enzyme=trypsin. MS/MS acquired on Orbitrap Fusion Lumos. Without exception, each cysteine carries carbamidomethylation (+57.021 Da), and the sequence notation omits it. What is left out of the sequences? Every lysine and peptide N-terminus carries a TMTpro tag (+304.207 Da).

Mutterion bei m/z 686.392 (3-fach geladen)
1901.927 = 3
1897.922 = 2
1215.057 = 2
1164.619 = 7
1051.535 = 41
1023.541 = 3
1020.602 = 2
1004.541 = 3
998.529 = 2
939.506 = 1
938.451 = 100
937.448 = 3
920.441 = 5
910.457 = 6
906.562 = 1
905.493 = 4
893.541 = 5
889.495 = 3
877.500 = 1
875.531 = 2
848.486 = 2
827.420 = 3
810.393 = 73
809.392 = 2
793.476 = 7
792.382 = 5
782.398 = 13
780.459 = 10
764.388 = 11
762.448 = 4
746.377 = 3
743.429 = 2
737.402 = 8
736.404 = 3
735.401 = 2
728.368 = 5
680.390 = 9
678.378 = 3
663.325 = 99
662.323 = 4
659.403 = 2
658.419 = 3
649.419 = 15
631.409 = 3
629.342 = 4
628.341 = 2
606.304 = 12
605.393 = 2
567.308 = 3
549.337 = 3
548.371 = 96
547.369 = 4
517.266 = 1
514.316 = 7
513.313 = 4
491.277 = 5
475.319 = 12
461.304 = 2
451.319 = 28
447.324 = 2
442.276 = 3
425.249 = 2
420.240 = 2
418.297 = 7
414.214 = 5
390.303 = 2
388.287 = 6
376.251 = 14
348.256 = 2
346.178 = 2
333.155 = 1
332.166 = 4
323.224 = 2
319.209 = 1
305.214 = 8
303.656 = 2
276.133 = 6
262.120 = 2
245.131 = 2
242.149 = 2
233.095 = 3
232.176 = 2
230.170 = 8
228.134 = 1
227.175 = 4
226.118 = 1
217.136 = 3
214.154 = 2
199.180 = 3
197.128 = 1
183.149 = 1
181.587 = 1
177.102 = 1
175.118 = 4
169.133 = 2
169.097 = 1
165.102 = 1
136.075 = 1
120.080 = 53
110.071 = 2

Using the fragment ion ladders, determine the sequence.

Neutral mass 2056.154 Da (precursor m/z 686.392, 3+).

y fragments, read from the C-terminus, starting with one water and one proton (19.018):
y1 451.319: +432.301 = K(+304.21)
y2 548.371: +97.052 = P
y3 649.419: +101.048 = T
y4 780.459: +131.040 = M
y5 893.541: +113.082 = L/I
From the last y ion up to MH+: 1163.62 = a stretch of undetermined residues

From a start of one proton (1.007), the b ions read from the N-terminal end:
b1 376.251: +375.244 = A with the terminal +304.21
b2 491.277: +115.026 = D
b3 606.304: +115.027 = D
b4 663.325: +57.021 = G
b5 810.393: +147.068 = F
b6 938.451: +128.058 = Q
b7 1051.535: +113.084 = L/I
b8 1164.619: +113.084 = L/I

The peptide comes out as ADDGFQLLLMTPK, calculated mass 2056.152 Da. These steps cannot tell L from I.

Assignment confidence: confident, 99%
What each peak is: 938.451 -> b6, 663.325 -> b4, 548.371 -> y2, 810.393 -> b5, 120.080 -> imm F, 1051.535 -> b7, 451.319 -> y1, 649.419 -> y3, 376.251 -> b1, 782.398 -> a5, 606.304 -> b3, 780.459 -> y4, 680.390 -> precursor-H2O 3+, 305.214 -> cleaved tag, 1164.619 -> b8, 910.457 -> a6, 276.133 -> int FQ, 893.541 -> y5, 792.382 -> b5-H2O, 491.277 -> b2, 920.441 -> b6-H2O, 227.175 -> int LL, 762.448 -> y4-H2O, 199.180 -> int LL-CO, 233.095 -> int MT, 631.409 -> y3-H2O, 1023.541 -> a7, 217.136 -> int LM-CO, 875.531 -> y5-H2O, 348.256 -> a1, 245.131 -> int LM, 242.149 -> int QL, 346.178 -> int LMT, 214.154 -> int QL-CO, 333.155 -> int GFQ